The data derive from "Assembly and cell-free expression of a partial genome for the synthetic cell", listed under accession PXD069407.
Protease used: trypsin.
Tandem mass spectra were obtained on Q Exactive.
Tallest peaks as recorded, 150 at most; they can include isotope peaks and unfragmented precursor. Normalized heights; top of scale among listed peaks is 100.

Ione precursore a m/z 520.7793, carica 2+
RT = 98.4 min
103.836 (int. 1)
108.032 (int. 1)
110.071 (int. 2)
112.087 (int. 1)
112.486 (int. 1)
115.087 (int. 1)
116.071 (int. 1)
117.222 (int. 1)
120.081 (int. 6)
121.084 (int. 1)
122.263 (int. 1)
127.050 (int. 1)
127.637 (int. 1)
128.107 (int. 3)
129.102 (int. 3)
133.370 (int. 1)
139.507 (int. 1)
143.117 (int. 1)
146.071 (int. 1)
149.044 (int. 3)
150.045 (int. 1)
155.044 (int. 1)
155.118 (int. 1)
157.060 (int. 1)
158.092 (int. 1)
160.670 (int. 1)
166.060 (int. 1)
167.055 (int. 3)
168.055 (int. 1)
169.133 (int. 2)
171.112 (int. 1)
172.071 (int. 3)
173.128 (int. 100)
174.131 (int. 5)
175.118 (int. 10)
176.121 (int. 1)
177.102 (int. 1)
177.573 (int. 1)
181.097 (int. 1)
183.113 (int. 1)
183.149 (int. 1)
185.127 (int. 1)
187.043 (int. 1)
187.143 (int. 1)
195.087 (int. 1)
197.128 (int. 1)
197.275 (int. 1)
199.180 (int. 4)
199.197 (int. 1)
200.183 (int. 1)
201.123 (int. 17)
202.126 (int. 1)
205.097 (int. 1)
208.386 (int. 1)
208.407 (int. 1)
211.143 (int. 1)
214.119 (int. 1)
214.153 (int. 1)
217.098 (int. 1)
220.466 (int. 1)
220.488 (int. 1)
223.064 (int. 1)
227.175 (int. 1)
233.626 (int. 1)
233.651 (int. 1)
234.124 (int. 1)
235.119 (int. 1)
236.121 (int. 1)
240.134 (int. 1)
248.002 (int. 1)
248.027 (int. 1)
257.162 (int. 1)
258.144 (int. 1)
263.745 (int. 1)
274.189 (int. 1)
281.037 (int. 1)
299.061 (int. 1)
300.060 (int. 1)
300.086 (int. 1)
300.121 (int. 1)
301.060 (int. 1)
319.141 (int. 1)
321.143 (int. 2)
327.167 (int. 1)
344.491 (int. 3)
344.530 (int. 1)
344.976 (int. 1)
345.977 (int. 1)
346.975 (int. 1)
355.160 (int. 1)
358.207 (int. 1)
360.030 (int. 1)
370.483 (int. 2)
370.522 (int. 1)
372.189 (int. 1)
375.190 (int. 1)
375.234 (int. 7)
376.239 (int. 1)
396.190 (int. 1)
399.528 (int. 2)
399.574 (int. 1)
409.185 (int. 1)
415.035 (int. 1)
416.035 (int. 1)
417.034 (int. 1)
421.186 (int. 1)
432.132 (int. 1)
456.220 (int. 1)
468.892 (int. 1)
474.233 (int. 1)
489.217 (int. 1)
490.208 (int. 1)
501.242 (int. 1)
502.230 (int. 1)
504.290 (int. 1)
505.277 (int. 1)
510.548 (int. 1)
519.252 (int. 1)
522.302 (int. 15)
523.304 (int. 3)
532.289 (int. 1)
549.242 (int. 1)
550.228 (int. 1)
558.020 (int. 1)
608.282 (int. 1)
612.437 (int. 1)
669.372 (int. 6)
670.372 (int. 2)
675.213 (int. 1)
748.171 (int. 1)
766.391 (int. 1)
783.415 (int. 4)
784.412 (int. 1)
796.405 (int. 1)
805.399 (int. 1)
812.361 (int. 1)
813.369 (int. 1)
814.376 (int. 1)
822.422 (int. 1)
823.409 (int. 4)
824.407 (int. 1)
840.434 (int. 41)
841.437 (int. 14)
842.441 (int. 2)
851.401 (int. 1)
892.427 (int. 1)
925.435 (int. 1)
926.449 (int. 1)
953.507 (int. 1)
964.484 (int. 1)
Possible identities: {"SLGNFFTVR": "almost certain"}
Mods: none | Calculated monoisotopic mass: 1039.5451 Da | Backbone bonds with an ion: 6 of 8 | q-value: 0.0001 | Order not shown by the fragments: S1-L2
Explained peaks:
m/z 112.087: immonium R-NH3
m/z 120.081: immonium F
m/z 121.084: immonium F iso1
m/z 143.117: int(LG-CO)
m/z 158.092: y1-NH3
m/z 171.112: int(LG)
m/z 172.071: int(GN)
m/z 173.128: a2
m/z 174.131: a2 iso1
m/z 175.118: y1
m/z 176.121: y1 iso1
m/z 183.113: b2-H2O
m/z 201.123: b2
m/z 202.126: b2 iso1
m/z 240.134: b3-H2O
m/z 257.162: y2-NH3
m/z 258.144: b3
m/z 274.189: y2
m/z 319.141: int(GNF)
m/z 355.160: b4-NH3
m/z 358.207: y3-NH3
m/z 372.189: b4
m/z 375.234: y3
m/z 376.239: y3 iso1
m/z 396.190: int(FFT)
m/z 409.185: int(NFF)
m/z 501.242: b5-H2O
m/z 502.230: b5-NH3
m/z 504.290: y4-H2O
m/z 505.277: y4-NH3
m/z 669.372: y5
m/z 670.372: y5 iso1
m/z 766.391: y6-NH3
m/z 783.415: y6
m/z 784.412: y6 iso1
m/z 822.422: y7-H2O
m/z 823.409: y7-NH3
m/z 824.407: y7-NH3 iso1
m/z 840.434: y7
m/z 841.437: y7 iso1
m/z 842.441: y7 iso2